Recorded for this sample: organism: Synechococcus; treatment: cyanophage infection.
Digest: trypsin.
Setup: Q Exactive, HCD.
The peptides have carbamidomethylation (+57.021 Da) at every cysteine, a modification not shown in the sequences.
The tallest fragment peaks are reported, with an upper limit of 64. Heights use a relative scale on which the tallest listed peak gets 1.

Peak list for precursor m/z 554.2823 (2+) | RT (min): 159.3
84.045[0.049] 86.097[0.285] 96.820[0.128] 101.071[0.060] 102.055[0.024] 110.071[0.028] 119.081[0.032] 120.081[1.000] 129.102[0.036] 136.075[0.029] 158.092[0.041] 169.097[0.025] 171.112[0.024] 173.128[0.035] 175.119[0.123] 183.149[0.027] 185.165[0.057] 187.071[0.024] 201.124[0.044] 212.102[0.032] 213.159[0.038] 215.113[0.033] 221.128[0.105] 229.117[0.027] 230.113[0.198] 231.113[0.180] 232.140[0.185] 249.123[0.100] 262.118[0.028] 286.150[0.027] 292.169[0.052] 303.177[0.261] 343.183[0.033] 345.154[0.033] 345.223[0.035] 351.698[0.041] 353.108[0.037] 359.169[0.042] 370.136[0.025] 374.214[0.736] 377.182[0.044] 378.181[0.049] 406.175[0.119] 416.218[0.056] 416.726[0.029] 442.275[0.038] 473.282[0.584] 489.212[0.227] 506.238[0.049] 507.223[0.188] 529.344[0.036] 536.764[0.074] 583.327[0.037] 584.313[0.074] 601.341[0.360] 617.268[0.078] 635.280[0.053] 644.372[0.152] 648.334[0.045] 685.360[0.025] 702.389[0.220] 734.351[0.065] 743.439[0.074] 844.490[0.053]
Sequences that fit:
1. [Gln->pyro-Glu]-QFFTQVAAGR, probability 0.99
Mods: cyclisation to pyroglutamate on the N-terminus
Elemental formula: C51H74N14O14
Calculated monoisotopic mass: 1106.5509 Da
Error: -0.8 ppm
Backbone bonds with an ion: 7 of 9
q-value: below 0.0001
Precursor neutral mass: 1106.550 Da
Stretches of unproven order: Q1-F3
What each peak is: 84.045 -> a1, 101.071 -> immonium Q, 120.081 -> immonium F, 158.092 -> y1-NH3, 171.112 -> internal VA, 175.119 -> y1, 212.102 -> internal TQ-H2O, 215.113 -> y2-NH3, 221.128 -> internal FT-CO, 230.113 -> internal TQ, 231.113 -> a2, 232.140 -> y2, 249.123 -> internal FT, 286.150 -> y3-NH3, 303.177 -> y3, 343.183 -> y7-NH3 2+, 351.698 -> y7 2+, 359.169 -> internal FTQ-H2O, 374.214 -> y4, 377.182 -> internal FTQ, 378.181 -> a3, 406.175 -> b3, 473.282 -> y5, 489.212 -> b4-H2O, 507.223 -> b4, 584.313 -> y6-NH3, 601.341 -> y6, 617.268 -> b5-H2O, 635.280 -> b5, 685.360 -> y7-NH3, 702.389 -> y7, 734.351 -> b6